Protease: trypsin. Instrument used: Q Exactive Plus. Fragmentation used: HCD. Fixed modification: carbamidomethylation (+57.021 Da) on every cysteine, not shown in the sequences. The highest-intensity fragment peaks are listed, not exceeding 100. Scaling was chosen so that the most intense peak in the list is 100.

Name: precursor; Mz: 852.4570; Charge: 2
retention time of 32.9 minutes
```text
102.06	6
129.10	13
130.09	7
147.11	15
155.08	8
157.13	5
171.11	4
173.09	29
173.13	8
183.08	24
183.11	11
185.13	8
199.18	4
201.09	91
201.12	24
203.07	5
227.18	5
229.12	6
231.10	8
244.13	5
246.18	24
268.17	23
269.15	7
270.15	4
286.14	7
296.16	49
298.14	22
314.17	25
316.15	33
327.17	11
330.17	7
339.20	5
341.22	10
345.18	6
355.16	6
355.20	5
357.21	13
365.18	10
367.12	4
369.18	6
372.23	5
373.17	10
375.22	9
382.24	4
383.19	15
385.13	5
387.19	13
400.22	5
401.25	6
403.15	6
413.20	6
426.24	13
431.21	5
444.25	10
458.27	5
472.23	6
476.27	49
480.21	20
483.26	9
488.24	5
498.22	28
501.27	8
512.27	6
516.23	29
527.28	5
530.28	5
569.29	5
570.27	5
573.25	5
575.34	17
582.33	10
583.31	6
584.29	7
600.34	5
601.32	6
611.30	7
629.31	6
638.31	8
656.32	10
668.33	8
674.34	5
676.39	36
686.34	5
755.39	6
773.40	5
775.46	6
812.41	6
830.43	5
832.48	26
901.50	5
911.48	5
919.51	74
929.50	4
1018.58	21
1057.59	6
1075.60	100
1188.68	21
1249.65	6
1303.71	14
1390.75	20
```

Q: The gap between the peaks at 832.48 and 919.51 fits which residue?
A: A gap of 87.03 fits serine (S), residue mass 87.03.

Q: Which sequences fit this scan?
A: EALSDIGVSGVTVTEVK, firm

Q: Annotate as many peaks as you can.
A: 147.11 -> y1, 246.18 -> y2, 375.22 -> y3, 476.27 -> y4, 575.34 -> y5, 676.39 -> y6, 775.46 -> y7, 832.48 -> y8, 919.51 -> y9, 1018.58 -> y10, 1075.60 -> y11, 1188.68 -> y12, 1303.71 -> y13, 1390.75 -> y14, 201.09 -> b2, 314.17 -> b3, 516.23 -> b5, 629.31 -> b6, 129.10 -> y1-H2O, 130.09 -> y1-NH3, 357.21 -> y3-H2O, 901.50 -> y9-H2O, 1057.59 -> y11-H2O, 183.08 -> b2-H2O, 296.16 -> b3-H2O, 383.19 -> b4-H2O, 498.22 -> b5-H2O, 611.30 -> b6-H2O, 668.33 -> b7-H2O, 102.06 -> a1, 173.09 -> a2, 488.24 -> a5, 157.13 -> int. AL-CO, 171.11 -> int. IG, 173.13 -> int. LS-CO, 183.11 -> int. LS-H2O, 185.13 -> int. AL, 201.12 -> int. LS, 203.07 -> int. SD, 229.12 -> int. DI, 231.10 -> int. TE, 244.13 -> int. GVS, 286.14 -> int. DIG, 298.14 -> int. LSD-H2O, 316.15 -> int. LSD, 330.17 -> int. VTE, 345.18 -> int. SGVT, 373.17 -> int. SDIG, 387.19 -> int. ALSD, 431.21 -> int. TVTE

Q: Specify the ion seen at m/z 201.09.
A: m/z 201.09 is labelled b2, which refers to the first 2 residues (EA), charge 1+.

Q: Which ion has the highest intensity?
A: Peak m/z 1075.60 -> y11: the last 11 residues (GVSGVTVTEVK), charge 1+.

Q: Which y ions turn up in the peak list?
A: y1, y2, y3, y4, y5, y6, y7, y8, y9, y10, y11, y12, y13 and y14.

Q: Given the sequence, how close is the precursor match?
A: The expected m/z is 852.4567, making the error +0.3 ppm.